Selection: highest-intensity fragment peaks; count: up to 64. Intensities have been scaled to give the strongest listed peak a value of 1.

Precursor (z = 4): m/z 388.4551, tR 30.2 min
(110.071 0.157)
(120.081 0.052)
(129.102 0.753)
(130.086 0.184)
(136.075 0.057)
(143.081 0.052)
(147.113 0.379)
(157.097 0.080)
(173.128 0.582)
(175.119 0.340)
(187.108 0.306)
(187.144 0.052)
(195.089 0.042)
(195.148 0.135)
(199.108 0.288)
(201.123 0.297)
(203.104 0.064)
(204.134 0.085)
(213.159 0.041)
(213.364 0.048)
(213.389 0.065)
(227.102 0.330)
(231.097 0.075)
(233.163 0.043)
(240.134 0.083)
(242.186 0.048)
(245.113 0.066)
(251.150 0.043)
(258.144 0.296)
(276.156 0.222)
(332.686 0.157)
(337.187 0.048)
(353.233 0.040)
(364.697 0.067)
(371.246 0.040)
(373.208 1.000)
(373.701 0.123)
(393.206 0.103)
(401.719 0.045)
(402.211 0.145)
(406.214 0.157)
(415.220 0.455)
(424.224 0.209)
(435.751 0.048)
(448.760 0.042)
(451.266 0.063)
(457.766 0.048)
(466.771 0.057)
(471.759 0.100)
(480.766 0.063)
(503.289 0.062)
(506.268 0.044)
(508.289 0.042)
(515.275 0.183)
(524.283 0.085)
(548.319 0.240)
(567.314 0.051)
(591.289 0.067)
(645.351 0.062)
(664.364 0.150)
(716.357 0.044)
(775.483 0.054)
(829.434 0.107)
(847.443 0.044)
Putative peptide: SLLHGHTTLSMPEK (0.99)
PTMs: none; Matched intensity: 69%; Bond coverage: 11 of 13; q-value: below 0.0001
Interpreted peaks: immonium H at 110.07; y_1-H2O+ at 129.10; y_1-NH3+ at 130.09; y_1+ at 147.11; a_2+ at 173.13; y_3++ at 187.11; HG internal at 195.09; PE-CO internal at 199.11; b_2+ at 201.12; TT internal at 203.10; PE internal at 227.10; LH internal at 251.15; y_2-H2O+ at 258.14; y_2+ at 276.16; b_7-H2O++ at 364.70; y_3+ at 373.21; b_7++ at 373.70; b_8-H2O++ at 415.22; b_8++ at 424.22; b_4+ at 451.27; b_9-H2O++ at 471.76; b_9++ at 480.77; b_5+ at 508.29; b_10-H2O++ at 515.28; b_10++ at 524.28; b_6+ at 645.35; b_8-H2O+ at 829.43; b_8+ at 847.44

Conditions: In terms of species, the sample is from Maribacter sp. MAR_2009_72. Sample conditions: strain: MAR_2009_72 (DSM 29384); material: cells; medium: HaHa_100V with 0.3 g/L casamino acids; treatment: galactose; dose: 2 g/L; time: harvest at OD600 0.25. The proteins underwent trypsin digestion. Setup: Q Exactive HF, HCD.